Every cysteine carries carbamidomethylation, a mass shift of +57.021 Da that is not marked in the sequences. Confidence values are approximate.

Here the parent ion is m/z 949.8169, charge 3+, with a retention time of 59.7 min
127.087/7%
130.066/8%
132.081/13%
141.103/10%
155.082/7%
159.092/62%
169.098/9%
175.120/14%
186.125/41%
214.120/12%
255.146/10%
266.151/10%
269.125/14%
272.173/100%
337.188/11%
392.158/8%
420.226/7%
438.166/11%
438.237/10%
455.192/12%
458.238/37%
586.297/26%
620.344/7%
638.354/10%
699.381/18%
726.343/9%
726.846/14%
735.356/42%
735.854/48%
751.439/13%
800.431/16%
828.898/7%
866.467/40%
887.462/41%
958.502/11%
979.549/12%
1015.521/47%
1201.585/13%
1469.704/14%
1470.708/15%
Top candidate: NVPPAATSLIDLWPGNGEGASTLQGEPR, 0.90
PTMs: none | Calculated monoisotopic mass: 2846.4199 Da | From protein: Drebrin (DBN1, Q16643) | Protein positions: 467-494 | Neutral mass: 2846.429 Da | Residues the ladder does not order: N1-V2, P3-W13, P14-N16, G17-E18, G25-E26
Peak labels:
127.087/7% internal PG-CO
130.066/8% none
132.081/13% none
141.103/10% internal PA-CO
155.082/7% internal PG
159.092/62% Imm-W
169.098/9% internal PA
175.120/14% y(1)
186.125/41% a(2)
214.120/12% b(2)
255.146/10% y(2)-NH3
266.151/10% internal PPA
269.125/14% internal PGN
272.173/100% y(2)
337.188/11% internal PPAA
392.158/8% none
420.226/7% none
438.166/11% none
438.237/10% internal PPAAT
455.192/12% internal PGNGE
458.238/37% y(4)
586.297/26% y(5)
620.344/7% none
638.354/10% none
699.381/18% y(6)
726.343/9% none
726.846/14% y(15)-NH3++
735.356/42% y(15)++
735.854/48% y(15)++ M+1
751.439/13% none
800.431/16% y(7)
828.898/7% none
866.467/40% none
887.462/41% y(8)
958.502/11% y(9)
979.549/12% none
1015.521/47% y(10)
1201.585/13% y(12)
1469.704/14% y(15)
1470.708/15% y(15) M+1

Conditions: The sample was obtained from Homo sapiens. The peptide ions were fragmented by HCD.